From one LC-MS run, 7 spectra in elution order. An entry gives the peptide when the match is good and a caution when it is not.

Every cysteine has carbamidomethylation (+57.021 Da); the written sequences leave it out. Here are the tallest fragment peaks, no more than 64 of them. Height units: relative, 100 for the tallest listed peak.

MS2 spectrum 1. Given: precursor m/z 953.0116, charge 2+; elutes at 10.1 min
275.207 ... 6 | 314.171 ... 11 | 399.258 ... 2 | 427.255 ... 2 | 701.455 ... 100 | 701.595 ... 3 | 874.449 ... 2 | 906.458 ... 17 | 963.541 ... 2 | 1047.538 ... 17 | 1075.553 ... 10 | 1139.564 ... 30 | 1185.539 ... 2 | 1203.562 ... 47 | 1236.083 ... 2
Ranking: none found

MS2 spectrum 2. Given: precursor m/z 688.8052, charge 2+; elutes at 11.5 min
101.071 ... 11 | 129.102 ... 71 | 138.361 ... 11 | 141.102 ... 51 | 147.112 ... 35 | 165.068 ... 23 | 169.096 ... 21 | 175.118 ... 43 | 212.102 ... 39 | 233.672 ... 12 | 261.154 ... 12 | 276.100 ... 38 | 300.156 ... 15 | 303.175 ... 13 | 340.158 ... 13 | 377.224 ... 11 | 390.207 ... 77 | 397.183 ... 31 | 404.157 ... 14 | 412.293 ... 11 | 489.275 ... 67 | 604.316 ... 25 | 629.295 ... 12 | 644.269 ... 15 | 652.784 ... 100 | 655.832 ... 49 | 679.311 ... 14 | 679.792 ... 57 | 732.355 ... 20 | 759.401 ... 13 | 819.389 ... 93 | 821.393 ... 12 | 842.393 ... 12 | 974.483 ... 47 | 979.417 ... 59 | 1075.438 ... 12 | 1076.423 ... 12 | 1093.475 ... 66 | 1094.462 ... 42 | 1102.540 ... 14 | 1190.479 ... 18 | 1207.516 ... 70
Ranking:
1) APNNCSQDVSQR picked at isotope +1 (prob. 99%)
Order taken from the database: Q7-D8
Peak assignments: 175.118 is y1 | 303.175 is y2 | 390.207 is y3 | 489.275 is y4 | 732.355 is y6 | 819.389 is y7 | 979.417 is y8 | 1093.475 is y9 | 1207.516 is y10 | 652.784 is y11²⁺ | 169.096 is b2 | 397.183 is b4 | 1075.438 is y9-H2O | 1076.423 is y9-NH3 | 1190.479 is y10-NH3 | 644.269 is y11-NH3²⁺ | 141.102 is a2 | 679.792 is precursor-NH3²⁺ | 212.102 is internal-PN | 101.071 is imm Q

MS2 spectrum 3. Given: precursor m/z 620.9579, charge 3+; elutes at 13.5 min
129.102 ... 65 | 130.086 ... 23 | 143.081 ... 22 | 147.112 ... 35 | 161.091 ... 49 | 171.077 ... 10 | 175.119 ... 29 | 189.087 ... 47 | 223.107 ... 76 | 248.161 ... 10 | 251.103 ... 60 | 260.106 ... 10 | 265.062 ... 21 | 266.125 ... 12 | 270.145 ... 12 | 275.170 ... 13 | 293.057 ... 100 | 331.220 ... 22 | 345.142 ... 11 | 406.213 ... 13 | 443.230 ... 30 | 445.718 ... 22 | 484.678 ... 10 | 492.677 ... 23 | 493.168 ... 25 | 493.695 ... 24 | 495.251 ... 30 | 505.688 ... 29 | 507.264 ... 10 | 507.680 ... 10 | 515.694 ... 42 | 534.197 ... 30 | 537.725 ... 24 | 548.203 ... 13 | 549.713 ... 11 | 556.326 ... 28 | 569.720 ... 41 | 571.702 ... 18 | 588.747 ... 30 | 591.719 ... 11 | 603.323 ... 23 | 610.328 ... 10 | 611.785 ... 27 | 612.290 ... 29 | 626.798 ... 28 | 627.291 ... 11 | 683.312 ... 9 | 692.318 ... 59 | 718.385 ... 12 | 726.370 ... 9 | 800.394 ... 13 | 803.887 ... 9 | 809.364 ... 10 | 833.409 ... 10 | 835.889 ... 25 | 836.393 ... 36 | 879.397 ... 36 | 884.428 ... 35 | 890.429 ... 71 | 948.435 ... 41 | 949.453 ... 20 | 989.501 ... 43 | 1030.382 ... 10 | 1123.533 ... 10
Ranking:
1) TSSSIMESSTTHTSM[Oxidation]KK picked at isotope +2 (prob. 90%)
Order taken from the database: S3-I5, S8-H12, T13-K16
Peak assignments: 147.112 is y1 | 610.328 is y5 | 1123.533 is y10 | 626.798 is y11²⁺ | 692.318 is y12²⁺ | 835.889 is y15²⁺ | 879.397 is y16²⁺ | 189.087 is b2 | 129.102 is y1-H2O | 130.086 is y1-NH3 | 683.312 is y12-H2O²⁺ | 803.887 is y15-CH4SO²⁺ | 171.077 is b2-H2O | 345.142 is b4-H2O | 161.091 is a2 | 836.393 is y15²⁺ isotope

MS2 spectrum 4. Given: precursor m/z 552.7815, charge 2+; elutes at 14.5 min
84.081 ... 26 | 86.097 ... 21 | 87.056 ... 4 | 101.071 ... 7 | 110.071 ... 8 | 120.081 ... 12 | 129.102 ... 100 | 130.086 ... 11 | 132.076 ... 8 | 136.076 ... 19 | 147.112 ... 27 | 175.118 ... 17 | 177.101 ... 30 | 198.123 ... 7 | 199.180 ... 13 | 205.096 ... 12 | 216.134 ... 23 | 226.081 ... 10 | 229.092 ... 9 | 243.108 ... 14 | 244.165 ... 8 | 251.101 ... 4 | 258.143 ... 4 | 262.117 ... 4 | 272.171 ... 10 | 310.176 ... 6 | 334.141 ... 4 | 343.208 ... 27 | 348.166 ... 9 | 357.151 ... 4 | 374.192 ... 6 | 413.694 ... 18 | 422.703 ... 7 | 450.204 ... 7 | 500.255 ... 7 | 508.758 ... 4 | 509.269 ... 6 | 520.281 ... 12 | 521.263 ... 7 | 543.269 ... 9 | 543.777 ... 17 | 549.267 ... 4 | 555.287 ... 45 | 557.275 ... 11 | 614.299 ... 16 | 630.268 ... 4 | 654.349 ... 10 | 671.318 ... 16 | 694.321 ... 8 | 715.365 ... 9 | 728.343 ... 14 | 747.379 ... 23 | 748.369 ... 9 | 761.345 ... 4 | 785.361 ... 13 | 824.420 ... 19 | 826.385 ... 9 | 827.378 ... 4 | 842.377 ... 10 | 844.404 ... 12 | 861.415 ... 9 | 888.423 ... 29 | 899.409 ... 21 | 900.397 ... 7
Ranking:
1) SKSM[Oxidation]VPDAPR picked at isotope +1 (prob. 99%)
Order taken from the database: S3-M4, P6-D7
Peak assignments: 175.118 is y1 | 272.171 is y2 | 343.208 is y3 | 555.287 is y5 | 654.349 is y6 | 888.423 is y8 | 508.758 is y9²⁺ | 216.134 is b2 | 450.204 is b4 | 549.267 is b5 | 761.345 is b7 | 824.420 is y8-CH4SO | 198.123 is b2-H2O | 520.281 is precursor-CH4SO²⁺ | 543.269 is precursor-H2O²⁺ | 334.141 is internal-SM[Oxidation]V | 84.081 is imm K-NH3

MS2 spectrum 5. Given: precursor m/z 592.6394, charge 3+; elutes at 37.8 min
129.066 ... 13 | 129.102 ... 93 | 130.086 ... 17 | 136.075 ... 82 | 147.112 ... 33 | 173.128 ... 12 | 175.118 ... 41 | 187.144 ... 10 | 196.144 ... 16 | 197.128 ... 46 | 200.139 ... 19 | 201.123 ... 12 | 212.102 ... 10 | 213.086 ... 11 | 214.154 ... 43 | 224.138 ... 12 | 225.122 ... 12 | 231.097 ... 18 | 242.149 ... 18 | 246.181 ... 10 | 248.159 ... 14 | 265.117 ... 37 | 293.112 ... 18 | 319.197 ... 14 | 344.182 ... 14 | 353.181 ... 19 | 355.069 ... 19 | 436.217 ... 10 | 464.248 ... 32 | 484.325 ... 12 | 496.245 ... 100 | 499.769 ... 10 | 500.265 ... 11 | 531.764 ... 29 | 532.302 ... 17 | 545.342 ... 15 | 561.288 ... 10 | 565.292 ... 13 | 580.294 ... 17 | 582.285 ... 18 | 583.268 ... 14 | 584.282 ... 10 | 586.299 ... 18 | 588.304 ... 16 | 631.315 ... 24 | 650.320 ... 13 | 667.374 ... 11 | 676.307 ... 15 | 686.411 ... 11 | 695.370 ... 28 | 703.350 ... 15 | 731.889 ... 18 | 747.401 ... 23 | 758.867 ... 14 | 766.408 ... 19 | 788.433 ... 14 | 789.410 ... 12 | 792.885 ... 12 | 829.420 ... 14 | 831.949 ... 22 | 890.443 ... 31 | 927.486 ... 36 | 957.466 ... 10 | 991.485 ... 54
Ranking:
1) QIQTELAPM[Oxidation]SDKLER picked at isotope +1 (prob. 98%)
Order taken from the database: Q1-I2, T4-E5, P8-M9, S10-D11, K12-E14
Peak assignments: 175.118 is y1 | 545.342 is y4 | 747.401 is y6 | 991.485 is y8 | 496.245 is y8²⁺ | 531.764 is y9²⁺ | 588.304 is y10²⁺ | 703.350 is y12²⁺ | 242.149 is b2 | 927.486 is y8-CH4SO | 464.248 is y8-CH4SO²⁺ | 499.769 is y9-CH4SO²⁺ | 758.867 is y13-NH3²⁺ | 224.138 is b2-H2O | 225.122 is b2-NH3 | 353.181 is b3-NH3 | 582.285 is b5-H2O | 583.268 is b5-NH3 | 695.370 is b6-H2O | 766.408 is b7-H2O | 214.154 is a2 | 586.299 is precursor-H2O³⁺ | 344.182 is internal-TEL

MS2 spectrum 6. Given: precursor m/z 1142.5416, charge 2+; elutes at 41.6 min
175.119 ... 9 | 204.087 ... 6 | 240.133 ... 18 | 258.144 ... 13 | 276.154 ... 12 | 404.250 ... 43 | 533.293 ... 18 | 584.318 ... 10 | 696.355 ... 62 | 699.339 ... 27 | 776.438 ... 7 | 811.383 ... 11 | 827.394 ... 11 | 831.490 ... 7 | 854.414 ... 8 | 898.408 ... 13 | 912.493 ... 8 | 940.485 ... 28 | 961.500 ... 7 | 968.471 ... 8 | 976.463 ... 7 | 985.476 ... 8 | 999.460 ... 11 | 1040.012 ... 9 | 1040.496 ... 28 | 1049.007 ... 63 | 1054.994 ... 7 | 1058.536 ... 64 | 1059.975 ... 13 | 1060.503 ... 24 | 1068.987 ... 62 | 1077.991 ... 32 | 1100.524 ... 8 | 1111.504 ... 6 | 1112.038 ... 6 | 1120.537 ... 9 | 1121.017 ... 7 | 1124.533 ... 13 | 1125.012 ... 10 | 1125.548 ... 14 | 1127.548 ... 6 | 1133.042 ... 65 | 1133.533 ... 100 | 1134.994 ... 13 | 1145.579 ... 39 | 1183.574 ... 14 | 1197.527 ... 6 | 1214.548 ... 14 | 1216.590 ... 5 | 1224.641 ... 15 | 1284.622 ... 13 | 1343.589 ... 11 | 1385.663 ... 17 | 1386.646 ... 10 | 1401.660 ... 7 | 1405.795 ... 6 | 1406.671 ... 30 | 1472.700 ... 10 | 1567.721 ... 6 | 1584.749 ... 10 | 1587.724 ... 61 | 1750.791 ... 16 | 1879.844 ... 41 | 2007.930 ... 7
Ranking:
1) ADQLRDQIENTTSDYEKEK picked at isotope +1 (prob. 99%)
Source protein: Heat shock protein 60 (100114031, A0A7M7G1E7)
Location: 368-386
Order taken from the database: A1-D2, Q3-R5
Peak assignments: 276.154 is y2 | 404.250 is y3 | 533.293 is y4 | 696.355 is y5 | 811.383 is y6 | 898.408 is y7 | 999.460 is y8 | 1100.524 is y9 | 1214.548 is y10 | 1343.589 is y11 | 1584.749 is y13 | 1049.007 is y17²⁺ | 584.318 is b5 | 699.339 is b6 | 827.394 is b7 | 940.485 is b8 | 1183.574 is b10 | 1284.622 is b11 | 1385.663 is b12 | 1472.700 is b13 | 1587.724 is b14 | 1750.791 is b15 | 1879.844 is b16 | 2007.930 is b17 | 1068.987 is b18²⁺ | 258.144 is y2-H2O | 1197.527 is y10-NH3 | 1567.721 is y13-NH3 | 976.463 is y16-NH3²⁺ | 1040.012 is y17-H2O²⁺ | 1040.496 is y17-NH3²⁺ | 1059.975 is b18-H2O²⁺ | 912.493 is a8 | 1133.042 is precursor-H2O²⁺ | 1133.533 is precursor-NH3²⁺

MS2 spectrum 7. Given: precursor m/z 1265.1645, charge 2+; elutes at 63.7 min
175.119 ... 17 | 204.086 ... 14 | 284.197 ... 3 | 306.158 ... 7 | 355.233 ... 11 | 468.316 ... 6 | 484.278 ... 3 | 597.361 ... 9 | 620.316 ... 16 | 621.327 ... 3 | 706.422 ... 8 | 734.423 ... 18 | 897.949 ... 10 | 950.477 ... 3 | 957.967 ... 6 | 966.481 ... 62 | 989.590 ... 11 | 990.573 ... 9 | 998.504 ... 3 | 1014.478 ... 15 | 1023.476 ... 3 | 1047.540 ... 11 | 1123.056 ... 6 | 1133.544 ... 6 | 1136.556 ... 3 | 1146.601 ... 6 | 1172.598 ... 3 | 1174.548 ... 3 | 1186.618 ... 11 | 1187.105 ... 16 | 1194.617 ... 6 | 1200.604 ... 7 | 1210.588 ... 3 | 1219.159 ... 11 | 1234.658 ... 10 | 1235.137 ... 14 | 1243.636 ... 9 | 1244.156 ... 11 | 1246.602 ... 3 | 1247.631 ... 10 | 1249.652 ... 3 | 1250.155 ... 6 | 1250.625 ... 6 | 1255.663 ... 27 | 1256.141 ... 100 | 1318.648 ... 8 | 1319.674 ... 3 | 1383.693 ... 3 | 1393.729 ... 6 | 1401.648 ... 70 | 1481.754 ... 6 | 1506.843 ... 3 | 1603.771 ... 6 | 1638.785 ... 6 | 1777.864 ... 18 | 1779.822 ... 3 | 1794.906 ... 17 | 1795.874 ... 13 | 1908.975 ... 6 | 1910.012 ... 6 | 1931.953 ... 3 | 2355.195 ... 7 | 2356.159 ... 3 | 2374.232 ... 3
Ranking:
1) AIVAIEHPSEVFVISCRPYGQR picked at isotope +1 (prob. 99%)
Source protein: Small ribosomal subunit protein uS2 (100116902, A0A7M7H7K0)
Location: 66-87
Order taken from the database: A1-I2, P8-E10, F12-V13, S15-R17, P18-Q21
Peak assignments: 175.119 is y1 | 620.316 is y5 | 1023.476 is y8 | 1136.556 is y9 | 1481.754 is y12 | 1794.906 is y15 | 897.949 is y15²⁺ | 1931.953 is y16 | 966.481 is y16²⁺ | 1123.056 is y19²⁺ | 1172.598 is y20²⁺ | 284.197 is b3 | 355.233 is b4 | 468.316 is b5 | 597.361 is b6 | 734.423 is b7 | 1047.540 is b10 | 1146.601 is b11 | 1908.975 is b17 | 1777.864 is y15-NH3 | 957.967 is y16-NH3²⁺ | 706.422 is a7 | 1255.663 is precursor-H2O²⁺ | 1256.141 is precursor-NH3²⁺

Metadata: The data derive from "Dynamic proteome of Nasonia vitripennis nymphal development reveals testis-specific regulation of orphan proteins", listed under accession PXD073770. Biological source: Nasonia vitripennis. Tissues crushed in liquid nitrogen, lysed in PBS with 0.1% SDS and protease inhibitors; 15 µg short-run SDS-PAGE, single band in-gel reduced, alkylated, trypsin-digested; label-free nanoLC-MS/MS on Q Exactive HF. Peptides were generated by digestion with trypsin. Measurements were performed with Q Exactive HF as the instrument.